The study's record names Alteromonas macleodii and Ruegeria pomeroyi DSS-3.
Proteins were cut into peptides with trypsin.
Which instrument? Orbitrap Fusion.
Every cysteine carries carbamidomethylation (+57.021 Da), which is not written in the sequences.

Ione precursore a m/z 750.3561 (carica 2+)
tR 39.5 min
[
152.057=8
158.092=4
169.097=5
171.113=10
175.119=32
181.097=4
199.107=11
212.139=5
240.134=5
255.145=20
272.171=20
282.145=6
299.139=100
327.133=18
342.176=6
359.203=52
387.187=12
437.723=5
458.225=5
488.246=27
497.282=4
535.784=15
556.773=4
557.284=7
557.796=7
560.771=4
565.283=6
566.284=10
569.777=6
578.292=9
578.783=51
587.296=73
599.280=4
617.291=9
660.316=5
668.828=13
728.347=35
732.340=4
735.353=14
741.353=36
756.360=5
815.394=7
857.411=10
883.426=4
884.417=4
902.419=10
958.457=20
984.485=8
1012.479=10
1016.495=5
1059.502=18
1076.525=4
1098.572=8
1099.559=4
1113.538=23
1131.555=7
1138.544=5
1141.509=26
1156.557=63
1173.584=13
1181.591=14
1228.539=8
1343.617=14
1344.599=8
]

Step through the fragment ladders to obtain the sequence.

The neutral mass is 1498.698 Da for the 2+ precursor at m/z 750.3561.

Reading the y ions from the C-terminus, with water plus a proton (19.018) as the start:
y1 175.119: +156.101 = R
y2 272.171: +97.052 = P
y3 359.203: +87.032 = S
y4 488.246: +129.043 = E
y5 617.291: +129.045 = E
y ion 1076.525: +459.234 = a gap, not read here
y ion 1173.584: +97.059 = P
Final y -> MH+: 326.12 = possibly Y + Y

b series, N-terminal residue first, counted from a proton (1.007):
b2 327.133: +326.126 = possibly Y + Y
b ion 883.426: +556.293 = a gap, not read here
b ion 1012.479: +129.053 = E
b ion 1141.509: +129.030 = E
b ion 1228.539: +87.030 = S
Step from the final b ion to the whole peptide (MH+ - H2O): 253.16 = a gap that fits P + R (order open)

From these steps alone: <gap 326.126>P<gap 459.234>EESPR.

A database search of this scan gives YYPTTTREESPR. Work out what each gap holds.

Gap 326.126 -> YY (326.127)
Gap 459.234 -> TTTR (459.244)
Its calculated mass is 1498.705 Da, and the precursor gives 1498.698.

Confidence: very high
Ion assignments: 299.139 a2; 587.296 y10++; 1156.557 y10-NH3; 359.203 y3; 578.783 y10-NH3++; 741.353 precursor-H2O++; 175.119 y1; 488.246 y4; 1141.509 b9; 272.171 y2; 958.457 y8-NH3; 255.145 y2-NH3; 327.133 b2; 1059.502 y9-NH3; 668.828 y11++; 1173.584 y10; 199.107 internal PT; 1012.479 b8; 857.411 y7-NH3; 171.113 internal PT-CO; 578.292 y10-H2O++; 617.291 y5; 1228.539 b10; 342.176 y3-NH3; 756.360 y6-NH3; 660.316 y11-NH3++; 437.723 y7++; 883.426 b7; 181.097 internal PT-H2O; 599.280 y5-H2O; 1076.525 y9; 158.092 y1-NH3